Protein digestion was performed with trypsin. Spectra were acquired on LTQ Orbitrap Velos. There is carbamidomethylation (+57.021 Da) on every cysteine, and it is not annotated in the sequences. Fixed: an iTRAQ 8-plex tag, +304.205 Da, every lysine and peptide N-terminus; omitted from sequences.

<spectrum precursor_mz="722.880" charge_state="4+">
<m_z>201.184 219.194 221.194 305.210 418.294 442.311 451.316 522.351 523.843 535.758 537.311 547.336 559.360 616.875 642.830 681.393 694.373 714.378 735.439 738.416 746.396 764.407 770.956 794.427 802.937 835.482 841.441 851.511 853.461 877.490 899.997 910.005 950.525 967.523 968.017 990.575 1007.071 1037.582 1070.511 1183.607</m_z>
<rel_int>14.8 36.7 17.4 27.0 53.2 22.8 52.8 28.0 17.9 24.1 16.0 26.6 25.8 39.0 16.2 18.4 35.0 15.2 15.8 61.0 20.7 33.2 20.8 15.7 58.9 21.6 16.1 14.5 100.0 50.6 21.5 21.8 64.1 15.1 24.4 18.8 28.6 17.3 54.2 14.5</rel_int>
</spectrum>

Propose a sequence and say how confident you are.
IEM(ox)FNDLTENEDAYKK
Conf.: 0.99
Alternative assignments: none close

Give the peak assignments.
- y1, 451.316
- y2²⁺, 442.311
- y3²⁺, 523.843
- y4²⁺, 559.360
- y5²⁺, 616.875
- y6²⁺, 681.393
- y7²⁺, 738.416
- y8²⁺, 802.937
- y9²⁺, 853.461
- y10²⁺, 910.005
- y11²⁺, 967.523
- b1, 418.294
- b2, 547.336
- b3, 694.373
- b4, 841.441
- b6, 1070.511
- y8-NH3²⁺, 794.427
- intact tag, 305.210
- y11²⁺ iso1, 968.017

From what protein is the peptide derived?
Heat shock protein 90 (Q5DK78), residues 375 to 390.

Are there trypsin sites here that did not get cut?
1 missed: after K15.